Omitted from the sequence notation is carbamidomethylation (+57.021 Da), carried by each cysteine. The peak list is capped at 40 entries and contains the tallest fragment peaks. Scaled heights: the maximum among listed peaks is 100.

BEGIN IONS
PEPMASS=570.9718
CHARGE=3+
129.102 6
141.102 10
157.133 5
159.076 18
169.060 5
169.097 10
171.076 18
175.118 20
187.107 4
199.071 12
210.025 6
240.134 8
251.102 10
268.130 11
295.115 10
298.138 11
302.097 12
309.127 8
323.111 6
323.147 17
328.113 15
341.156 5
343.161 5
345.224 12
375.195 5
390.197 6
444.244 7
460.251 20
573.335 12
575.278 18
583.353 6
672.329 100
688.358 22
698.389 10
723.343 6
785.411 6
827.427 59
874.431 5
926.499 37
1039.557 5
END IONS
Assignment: LRLEADEVLPAEAQ(+0.98)R
Probability correct: 98%
Mods: deamidation on Q14
Elemental formula: C73H123N21O26
Precursor mass error: -0.7 ppm
Intensity explained: 51%
Cleavages seen: 8 of 14
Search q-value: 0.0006
Annotated peaks:
141.102: int. PA-CO
169.097: int. PA
175.118: y1
298.138: int. PAE
375.195: y3
575.278: y5
583.353: b5
672.329: y6
698.389: b6
785.411: y7
827.427: b7
926.499: b8

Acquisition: The sample originates from Synechococcus elongatus PCC 7942 = FACHB-805. The study looks for two-component signaling proteins in Synechococcus elongatus PCC 7942 that may sense sugar or energy status, using a strain engineered to export sucrose (CscB-SPS). Proximity labeling with APEX2 fused to RpaA, CikB, ManS or NblS mapped the protein interactors of each factor against the parent strain without the fusion. The runs here are combined search outputs for each bait-versus-control comparison. Sample conditions: strain: PCC 7942; material: cells; genotype: sucrose export strain (CscB-SPS); extract: streptavidin-enriched biotinylated proteins; comparison: ManS-APEX2 bait versus parent strain without fusion. Proteolysis: trypsin. Instrument used: Q Exactive. Charge deconvolution was applied to those fragments whose charge was readable.